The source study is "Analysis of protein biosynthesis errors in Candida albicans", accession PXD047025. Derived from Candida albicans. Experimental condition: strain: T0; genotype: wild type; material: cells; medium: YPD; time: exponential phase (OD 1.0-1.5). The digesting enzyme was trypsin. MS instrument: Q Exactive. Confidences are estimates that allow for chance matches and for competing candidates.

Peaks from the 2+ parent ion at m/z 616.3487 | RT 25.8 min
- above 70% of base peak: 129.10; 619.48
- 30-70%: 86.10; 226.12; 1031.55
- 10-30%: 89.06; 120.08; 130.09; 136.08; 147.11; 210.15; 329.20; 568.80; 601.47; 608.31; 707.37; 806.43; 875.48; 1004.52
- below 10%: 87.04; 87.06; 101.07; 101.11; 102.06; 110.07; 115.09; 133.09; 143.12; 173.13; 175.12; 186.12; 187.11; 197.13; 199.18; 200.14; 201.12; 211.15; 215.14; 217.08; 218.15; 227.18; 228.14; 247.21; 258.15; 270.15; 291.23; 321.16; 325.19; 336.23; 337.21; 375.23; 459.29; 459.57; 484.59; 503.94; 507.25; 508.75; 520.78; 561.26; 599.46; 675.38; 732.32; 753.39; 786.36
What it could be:
1) KVESLSELQAK (0.99)
Monoisotopic mass: 1230.6820 Da
Mass error: +0.7 ppm
Matched intensity: 30%
Backbone bonds with an ion: 6 of 10
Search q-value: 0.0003
From protein: Nucleolar protein 16 (NOP16, Q59YD8)
Residues: 69-79
Order taken from the database: K1-V2, S4-L5, S6-E7, L8-Q9
Peaks accounted for: 147.11 y1, 218.15 y2, 459.29 y4, 675.38 y6, 875.48 y8, 1004.52 y9, 129.10 y1-H2O, 130.09 y1-NH3, 200.14 y2-H2O, 201.12 y2-NH3, 211.15 b2-NH3, 101.11 a1, 86.10 imm(L/I), 101.07 imm(Q), 102.06 imm(E)